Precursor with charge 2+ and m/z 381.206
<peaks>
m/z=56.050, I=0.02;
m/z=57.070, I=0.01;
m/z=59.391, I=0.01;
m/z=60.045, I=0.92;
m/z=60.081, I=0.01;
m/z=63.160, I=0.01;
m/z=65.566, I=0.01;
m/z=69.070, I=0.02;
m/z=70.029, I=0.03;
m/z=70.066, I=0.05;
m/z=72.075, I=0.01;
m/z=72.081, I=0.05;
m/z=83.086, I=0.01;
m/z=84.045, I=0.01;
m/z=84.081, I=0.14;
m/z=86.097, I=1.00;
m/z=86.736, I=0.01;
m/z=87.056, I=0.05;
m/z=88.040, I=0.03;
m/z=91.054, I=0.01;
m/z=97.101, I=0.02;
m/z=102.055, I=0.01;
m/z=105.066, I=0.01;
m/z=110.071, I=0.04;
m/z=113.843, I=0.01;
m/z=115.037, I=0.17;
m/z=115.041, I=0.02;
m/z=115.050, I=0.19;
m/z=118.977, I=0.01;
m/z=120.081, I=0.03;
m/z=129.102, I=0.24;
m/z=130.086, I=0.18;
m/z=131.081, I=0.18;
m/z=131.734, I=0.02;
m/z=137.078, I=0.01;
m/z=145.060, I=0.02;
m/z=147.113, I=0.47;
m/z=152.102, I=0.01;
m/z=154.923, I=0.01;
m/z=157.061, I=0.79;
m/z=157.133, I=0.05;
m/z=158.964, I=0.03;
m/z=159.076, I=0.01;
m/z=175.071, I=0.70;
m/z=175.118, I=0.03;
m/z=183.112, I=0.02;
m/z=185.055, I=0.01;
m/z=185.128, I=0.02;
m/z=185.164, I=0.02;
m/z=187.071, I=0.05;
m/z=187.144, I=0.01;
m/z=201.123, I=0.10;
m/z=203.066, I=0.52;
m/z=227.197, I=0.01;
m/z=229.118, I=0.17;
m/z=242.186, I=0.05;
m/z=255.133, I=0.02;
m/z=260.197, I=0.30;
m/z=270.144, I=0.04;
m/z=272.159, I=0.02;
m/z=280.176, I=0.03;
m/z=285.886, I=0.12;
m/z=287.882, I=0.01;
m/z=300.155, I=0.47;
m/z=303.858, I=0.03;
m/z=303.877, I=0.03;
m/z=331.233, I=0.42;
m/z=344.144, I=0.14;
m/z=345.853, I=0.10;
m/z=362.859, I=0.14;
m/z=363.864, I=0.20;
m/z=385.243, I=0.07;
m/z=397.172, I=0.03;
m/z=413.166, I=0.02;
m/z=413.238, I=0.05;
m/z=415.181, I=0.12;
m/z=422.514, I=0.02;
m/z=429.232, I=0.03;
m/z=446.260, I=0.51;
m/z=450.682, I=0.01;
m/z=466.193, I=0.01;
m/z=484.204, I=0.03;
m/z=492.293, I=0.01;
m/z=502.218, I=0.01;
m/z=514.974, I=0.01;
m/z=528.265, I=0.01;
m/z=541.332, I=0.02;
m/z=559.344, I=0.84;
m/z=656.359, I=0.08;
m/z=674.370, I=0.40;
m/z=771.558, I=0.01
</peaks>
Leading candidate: SDLDALK, probability 0.99
Share of listed intensity explained: 74% | Taxon: Nitrososphaera viennensis | Neutral mass: 760.397 Da
Identified fragments: 86.097 [imm L/I], 60.045 [a1], 559.344 [y5], 175.071 [a2], 203.066 [b2], 446.260 [y4], 147.113 [y1], 300.155 [LDA internal], 331.233 [y3], 674.370 [y6], 260.197 [y2], 129.102 [y1-H2O], 130.086 [y1-NH3], 229.118 [DL internal], 84.081 [imm K-NH3], 344.144 [DLD internal], 415.181 [DLDA internal], 201.123 [DL-CO internal], 656.359 [y6-H2O], 187.071 [DA internal], 413.238 [LDAL internal], 157.133 [AL-CO internal], 242.186 [y2-H2O], 88.040 [imm D], 429.232 [y4-NH3], 484.204 [b5-H2O], 280.176 [y5 2+], 185.128 [AL internal], 413.166 [b4-H2O], 541.332 [y5-H2O], 185.055 [b2-H2O], 159.076 [DA-CO internal], 502.218 [b5]

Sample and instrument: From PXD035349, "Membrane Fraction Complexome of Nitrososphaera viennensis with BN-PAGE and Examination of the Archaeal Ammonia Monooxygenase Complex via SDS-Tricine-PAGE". Sample from Nitrososphaera viennensis EN76. The study characterises the membrane protein complexes of the ammonia-oxidizing archaeon Nitrososphaera viennensis to determine the subunit composition of the ammonia monooxygenase (AMO) complex. Membrane proteins from bioreactor-grown cells were separated by blue native PAGE, and gel bands were analysed by proteomics. The main AMO band was further resolved by SDS-Tricine-PAGE, and an AmoC band was digested with trypsin, chymotrypsin or GluC to distinguish AmoC homologs. The sample: strain: EN76; material: membrane fraction; medium: freshwater medium with ammonium chloride and pyruvate; setting: continuous bioreactor culture; extract: n-dodecyl-beta-D-maltoside solubilised membrane proteins, gel bands. The digestion used trypsin. Run on Q Exactive HF. These are deconvoluted peaks, so an ion of higher charge, the precursor included, can appear at its 1+ m/z.